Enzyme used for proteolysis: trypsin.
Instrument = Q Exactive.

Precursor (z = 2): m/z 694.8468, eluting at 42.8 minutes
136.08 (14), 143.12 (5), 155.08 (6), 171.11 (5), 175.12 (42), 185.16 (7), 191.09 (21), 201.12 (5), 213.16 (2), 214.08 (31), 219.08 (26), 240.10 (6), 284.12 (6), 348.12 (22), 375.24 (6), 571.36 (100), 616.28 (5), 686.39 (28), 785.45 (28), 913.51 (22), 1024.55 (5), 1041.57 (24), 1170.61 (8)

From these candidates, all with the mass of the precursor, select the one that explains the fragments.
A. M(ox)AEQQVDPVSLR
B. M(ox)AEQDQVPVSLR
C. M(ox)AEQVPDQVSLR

M(ox)AEQQVDPVSLR, candidate A.

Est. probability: 0.99
Fragment assignments: 155.08 (b(2)-CH4SO), 175.12 (y(1)), 191.09 (a(2)), 201.12 (internal SL), 219.08 (b(2)), 284.12 (b(3)-CH4SO), 348.12 (b(3)), 375.24 (y(3)), 571.36 (y(5)), 686.39 (y(6)), 785.45 (y(7)), 913.51 (y(8)), 1024.55 (y(9)-NH3), 1041.57 (y(9)), 1170.61 (y(10))